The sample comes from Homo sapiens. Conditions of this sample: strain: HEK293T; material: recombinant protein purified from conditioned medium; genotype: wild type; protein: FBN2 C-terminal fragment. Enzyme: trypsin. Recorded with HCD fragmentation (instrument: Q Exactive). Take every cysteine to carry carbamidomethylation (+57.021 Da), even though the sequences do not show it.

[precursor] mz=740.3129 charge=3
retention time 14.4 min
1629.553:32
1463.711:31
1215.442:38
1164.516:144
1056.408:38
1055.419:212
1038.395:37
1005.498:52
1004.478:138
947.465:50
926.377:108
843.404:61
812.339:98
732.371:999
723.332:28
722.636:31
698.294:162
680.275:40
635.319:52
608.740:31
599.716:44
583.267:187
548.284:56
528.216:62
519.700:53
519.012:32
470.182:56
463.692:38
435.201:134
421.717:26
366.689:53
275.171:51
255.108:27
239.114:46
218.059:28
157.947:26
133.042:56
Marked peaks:
275.171 → y3
435.201 → y4
548.284 → y5
635.319 → y6
732.371 → y7
366.689 → y7^2
947.465 → y9
1004.478 → y10
1164.516 → y11
239.114 → b2
470.182 → b4
583.267 → b5
698.294 → b6
812.339 → b7
926.377 → b8
463.692 → b8^2
1055.419 → b9
528.216 → b9^2
1215.442 → b10
843.404 → y8-NH3
421.717 → y8-H2O^2
680.275 → b6-H2O
1038.395 → b9-NH3
519.700 → b9-NH3^2
599.716 → b10-NH3^2
218.059 → int CG
133.042 → C(cam) immonium
Candidate: HTACIDNNECGSQPSLCGAK
Est. probability: 0.99
PTMs: only the fixed ones | Monoisotopic mass: 2217.9201 Da | Precursor mass error: -1.5 ppm | Intensity explained: 90% | Cleavages seen: 14 of 19 | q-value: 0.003 | From protein: Fibrillin-2 (FBN2, P35556) | Position in protein: 2566-2585 | Observed mass: 2217.917 Da | Specificity: one end was not made by the enzyme | Order not shown by the fragments: H1-T2, A3-C4, S12-Q13, G18-K20